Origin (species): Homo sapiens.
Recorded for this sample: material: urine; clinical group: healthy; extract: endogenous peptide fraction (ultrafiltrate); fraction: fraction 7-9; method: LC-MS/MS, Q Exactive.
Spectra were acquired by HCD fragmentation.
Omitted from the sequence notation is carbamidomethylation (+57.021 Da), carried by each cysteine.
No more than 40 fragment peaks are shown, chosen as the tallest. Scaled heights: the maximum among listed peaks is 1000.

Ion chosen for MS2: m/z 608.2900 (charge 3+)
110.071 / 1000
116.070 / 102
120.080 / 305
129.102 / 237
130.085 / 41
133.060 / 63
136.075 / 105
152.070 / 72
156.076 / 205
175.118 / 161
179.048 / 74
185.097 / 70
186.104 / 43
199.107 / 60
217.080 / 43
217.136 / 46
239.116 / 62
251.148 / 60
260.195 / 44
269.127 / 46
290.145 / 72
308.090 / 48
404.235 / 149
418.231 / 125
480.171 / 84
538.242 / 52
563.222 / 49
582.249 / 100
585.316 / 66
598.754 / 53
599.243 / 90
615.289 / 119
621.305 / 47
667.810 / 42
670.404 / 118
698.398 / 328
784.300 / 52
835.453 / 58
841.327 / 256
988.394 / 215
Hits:
- MSRPIIHFGSDYEDR: 99%
PTMs: none | Elemental formula: C79H119N23O25S | Precursor error: +0.7 ppm | Matched intensity: 62% | Order not fixed by the main ion series: M1-I5, S10-D11, Y12-E13
Fragment annotation:
110.071 → immonium H
120.080 → immonium F
136.075 → immonium Y
175.118 → y1
251.148 → internal IH
290.145 → y2
418.231 → b7^2+
582.249 → y4
585.316 → b5
621.305 → b11^2+
670.404 → a6
698.398 → b6
784.300 → y6
835.453 → b7
841.327 → y7
988.394 → y8